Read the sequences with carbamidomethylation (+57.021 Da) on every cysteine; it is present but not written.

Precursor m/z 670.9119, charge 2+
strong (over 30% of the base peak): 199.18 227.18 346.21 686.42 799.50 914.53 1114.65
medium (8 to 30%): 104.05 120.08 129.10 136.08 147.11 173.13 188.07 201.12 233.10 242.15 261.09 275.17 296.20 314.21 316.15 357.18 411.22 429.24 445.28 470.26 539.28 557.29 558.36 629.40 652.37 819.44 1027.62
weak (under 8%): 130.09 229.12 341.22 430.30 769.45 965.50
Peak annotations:
147.11 → y1 +K
275.17 → y3 +GA
346.21 → y4 +A
445.28 → y5 +V
558.36 → y6 +L
629.40 → y7 +A
686.42 → y8 +G
799.50 → y9 +L
914.53 → y10 +D
1027.62 → y11 +L
1114.65 → y12 +S
227.18 → b2 +LL
314.21 → b3 +S
129.10 → y1-H2O
130.09 → y1-NH3
201.12 → y2-NH3
296.20 → b3-H2O
199.18 → a2
229.12 → LD internal
242.15 → LGA internal
316.15 → SLD internal
341.22 → GALV internal
357.18 → DLGA internal
429.24 → LSLD internal
Peptide call: LLSLDLGALVAGAK (99%)
Modifications: none | Theoretical neutral mass: 1339.8075 Da | Explained intensity: 80% | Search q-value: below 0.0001 | Residues whose order the peaks leave open: G12-A13

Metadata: Cell pellets lysed in SDS/DTT with heating and sonication, FASP digestion with trypsin, desalted; nanoLC on a 50 cm C18 column with a 90 min gradient; Q Exactive data-dependent top-10 HCD. The proteins were cleaved with trypsin. The spectra were recorded on Q Exactive.